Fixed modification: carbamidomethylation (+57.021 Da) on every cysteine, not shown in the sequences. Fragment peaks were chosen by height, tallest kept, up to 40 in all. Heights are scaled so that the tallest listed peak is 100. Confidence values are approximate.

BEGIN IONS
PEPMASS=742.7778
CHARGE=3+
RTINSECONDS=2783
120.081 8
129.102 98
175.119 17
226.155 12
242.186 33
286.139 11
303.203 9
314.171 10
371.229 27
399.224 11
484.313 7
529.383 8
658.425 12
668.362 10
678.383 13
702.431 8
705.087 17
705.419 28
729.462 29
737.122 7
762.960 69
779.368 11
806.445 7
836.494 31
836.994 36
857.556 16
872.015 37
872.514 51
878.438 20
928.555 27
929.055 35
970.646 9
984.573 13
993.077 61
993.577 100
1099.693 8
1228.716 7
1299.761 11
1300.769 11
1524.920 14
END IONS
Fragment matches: 175.12 y1 +R, 529.38 y4 +LLK, 658.43 y5 +E, 729.46 y6 +A, 857.56 y7 +K, 970.65 y8 +L, 1099.69 y9 +E, 1299.76 y11 +AE, 1524.92 y13 +PK, 762.96 y13 2+, 836.49 y14 2+ +F, 872.02 y15 2+ +A, 928.56 y16 2+ +I, 993.08 y17 2+ +E, 705.09 y18 3+ +K, 242.19 b2 +LK, 371.23 b3 +E, 484.31 b4 +I, 226.16 internal-PK, 314.17 internal-EIA, 668.36 internal-PKAEEL, 120.08 F immonium, 705.42 y18 3+ iso1, 836.99 y14 2+ iso1, 872.51 y15 2+ iso1, 929.06 y16 2+ iso1, 993.58 y17 2+ iso1, 1300.77 y11 iso1
First choice: LKEIAFPKAEELKAELLKR (99%)
PTMs: none | Chemical formula: C103H176N26O28 | Calculated mass: 2225.3147 Da | Mass error: -1.4 ppm | Bonds covered: 14 of 18 | Protein match: STAM-binding protein (STAMBP, O95630) | Residues: 95-113 | Observed mass: 2225.312 Da

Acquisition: organism=Homo sapiens. Proteolysis: trypsin. The technique used to fragment the peptides was HCD.